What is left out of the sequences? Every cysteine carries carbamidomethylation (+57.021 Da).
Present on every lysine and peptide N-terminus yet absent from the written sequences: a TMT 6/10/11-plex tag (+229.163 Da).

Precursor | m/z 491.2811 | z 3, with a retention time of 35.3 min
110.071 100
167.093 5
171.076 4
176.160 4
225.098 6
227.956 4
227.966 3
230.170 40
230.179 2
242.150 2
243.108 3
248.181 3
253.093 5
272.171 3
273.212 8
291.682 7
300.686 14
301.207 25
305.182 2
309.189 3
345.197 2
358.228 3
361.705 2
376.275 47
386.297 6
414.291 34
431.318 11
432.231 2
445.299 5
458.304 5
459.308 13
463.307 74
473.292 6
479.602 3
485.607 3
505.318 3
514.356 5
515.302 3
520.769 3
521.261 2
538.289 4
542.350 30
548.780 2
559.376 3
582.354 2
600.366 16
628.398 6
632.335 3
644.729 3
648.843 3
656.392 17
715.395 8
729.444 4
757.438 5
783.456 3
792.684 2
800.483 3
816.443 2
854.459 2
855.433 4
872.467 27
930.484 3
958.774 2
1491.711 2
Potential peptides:
* ALQNTDHSK | 99%
Modified residues: only the fixed ones; Theoretical neutral mass: 1470.8196 Da; Error: +1.2 ppm; Explained intensity: 82%; Bonds covered: 8 of 8; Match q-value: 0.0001; Protein match: LD23875p (Dmel\CG10565, Q9VP77); Location: 487-495; Observed mass: 1470.821 Da; Residues the ladder does not order: none
Assigned peaks: imm(H) = 110.071, int. HS = 225.098, intact tag = 230.170, int. LQ = 242.150, int. QN = 243.108, int. DH = 253.093, a(1) = 273.212, y(3)-H2O²⁺ = 291.682, y(3)²⁺ = 300.686, b(1) = 301.207, y(1) = 376.275, a(2) = 386.297, b(2) = 414.291, y(2)-H2O = 445.299, y(2) = 463.307, precursor-NH3³⁺ = 485.607, a(3) = 514.356, y(7)-H2O²⁺ = 520.769, y(7)-NH3²⁺ = 521.261, b(3) = 542.350, b(8)²⁺ = 548.780, y(3)-H2O = 582.354, y(3) = 600.366, a(4) = 628.398, b(4) = 656.392, y(4) = 715.395, a(5) = 729.444, b(5) = 757.438, y(5) = 816.443, b(6)-H2O = 854.459, b(6)-NH3 = 855.433, b(6) = 872.467, y(6) = 930.484

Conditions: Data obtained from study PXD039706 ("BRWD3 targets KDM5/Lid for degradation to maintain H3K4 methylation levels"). The biological material was derived from Drosophila melanogaster. Sample details: material: embryos; time: 18-24 h after egg laying; extract: anti-HA immunoprecipitation; mixed conditions: BRWD3-HA IP and Oregon-R control IP, 3 replicates each. Peptides were produced with trypsin as the protease. Fragmentation: HCD; instrument: Orbitrap Fusion.